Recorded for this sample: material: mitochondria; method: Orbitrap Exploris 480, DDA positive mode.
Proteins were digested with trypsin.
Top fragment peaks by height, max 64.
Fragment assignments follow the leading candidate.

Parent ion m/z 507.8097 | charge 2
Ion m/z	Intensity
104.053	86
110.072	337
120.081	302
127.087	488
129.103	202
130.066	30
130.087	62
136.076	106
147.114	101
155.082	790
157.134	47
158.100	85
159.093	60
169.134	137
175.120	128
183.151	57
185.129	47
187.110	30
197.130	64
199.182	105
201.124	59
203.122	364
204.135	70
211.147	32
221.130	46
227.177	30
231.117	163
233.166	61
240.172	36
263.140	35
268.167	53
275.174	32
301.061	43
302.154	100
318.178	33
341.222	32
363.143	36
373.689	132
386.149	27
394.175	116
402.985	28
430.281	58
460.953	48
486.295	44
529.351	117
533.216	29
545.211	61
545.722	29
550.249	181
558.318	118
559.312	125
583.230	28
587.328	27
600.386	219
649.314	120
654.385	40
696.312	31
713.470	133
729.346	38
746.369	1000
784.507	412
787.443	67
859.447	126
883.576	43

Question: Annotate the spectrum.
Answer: 784.51 = y8, 203.12 = a2, 600.39 = y6, 231.12 = b2, 713.47 = y7, 175.12 = y1, 529.35 = y5, 302.15 = b3, 104.05 = M immonium, 430.28 = y4, 883.58 = y9

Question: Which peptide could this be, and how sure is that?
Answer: MVALAVLAAR [0.99]